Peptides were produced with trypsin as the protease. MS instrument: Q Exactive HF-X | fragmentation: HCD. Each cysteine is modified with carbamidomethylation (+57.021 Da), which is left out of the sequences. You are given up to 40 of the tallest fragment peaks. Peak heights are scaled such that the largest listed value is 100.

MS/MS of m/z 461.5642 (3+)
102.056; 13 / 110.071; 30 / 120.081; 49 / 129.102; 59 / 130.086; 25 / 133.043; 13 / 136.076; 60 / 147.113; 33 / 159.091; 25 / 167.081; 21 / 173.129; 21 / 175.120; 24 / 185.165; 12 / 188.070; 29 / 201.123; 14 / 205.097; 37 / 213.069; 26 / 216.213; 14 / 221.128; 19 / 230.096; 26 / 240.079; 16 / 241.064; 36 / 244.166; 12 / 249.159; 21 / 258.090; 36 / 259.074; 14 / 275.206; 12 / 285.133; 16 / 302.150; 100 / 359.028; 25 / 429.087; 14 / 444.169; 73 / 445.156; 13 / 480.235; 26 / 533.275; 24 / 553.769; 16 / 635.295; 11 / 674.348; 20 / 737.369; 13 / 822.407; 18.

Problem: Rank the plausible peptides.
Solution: LYFHMGETEKK (very high, 99%)

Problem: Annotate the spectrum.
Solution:
immonium E 102.056
immonium H 110.071
immonium F 120.081
y(1)-H2O+ 129.102
y(1)-NH3+ 130.086
immonium Y 136.076
y(1)+ 147.113
a(2)+ 249.159
y(2)+ 275.206
y(8)++ 480.235
y(9)++ 553.769
y(10)++ 635.295
y(6)-NH3+ 674.348
y(7)+ 822.407